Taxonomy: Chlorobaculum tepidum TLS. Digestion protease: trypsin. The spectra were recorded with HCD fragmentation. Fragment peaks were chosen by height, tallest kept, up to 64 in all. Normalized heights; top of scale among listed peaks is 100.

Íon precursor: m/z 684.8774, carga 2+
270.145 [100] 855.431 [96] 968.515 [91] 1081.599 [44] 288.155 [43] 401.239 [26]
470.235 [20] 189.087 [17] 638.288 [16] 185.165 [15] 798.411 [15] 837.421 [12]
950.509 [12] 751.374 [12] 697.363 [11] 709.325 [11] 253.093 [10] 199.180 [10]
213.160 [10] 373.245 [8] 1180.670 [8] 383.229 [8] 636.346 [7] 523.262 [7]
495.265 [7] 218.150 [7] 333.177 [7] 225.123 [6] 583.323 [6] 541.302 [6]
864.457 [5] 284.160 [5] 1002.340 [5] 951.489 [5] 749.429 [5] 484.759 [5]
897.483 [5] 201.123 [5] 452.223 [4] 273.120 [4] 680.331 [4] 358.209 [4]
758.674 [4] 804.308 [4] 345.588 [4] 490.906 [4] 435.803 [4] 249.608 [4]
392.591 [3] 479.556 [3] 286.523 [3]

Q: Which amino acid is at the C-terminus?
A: K (lysine).

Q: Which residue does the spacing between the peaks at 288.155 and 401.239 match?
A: Gap of 113.084 observed, consistent with residue mass 113.084 for leucine or isoleucine (L/I).

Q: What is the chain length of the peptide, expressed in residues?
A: 13 residues long.

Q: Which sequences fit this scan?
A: STVILGTNLHDAK [secure]

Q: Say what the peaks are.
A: 185.165 = VI-CO internal, 189.087 = b2, 201.123 = y2-NH3, 213.160 = VI internal, 218.150 = y2, 253.093 = HD internal, 270.145 = b3-H2O, 273.120 = GTN internal, 288.155 = b3, 333.177 = y3, 373.245 = a4, 383.229 = b4-H2O, 401.239 = b4, 452.223 = y4-H2O, 470.235 = y4, 484.759 = y9^2, 541.302 = y10^2, 583.323 = y5, 680.331 = y6-NH3, 697.363 = y6, 798.411 = y7, 837.421 = y8-H2O, 855.431 = y8, 950.509 = y9-H2O, 951.489 = y9-NH3, 968.515 = y9, 1081.599 = y10, 1180.670 = y11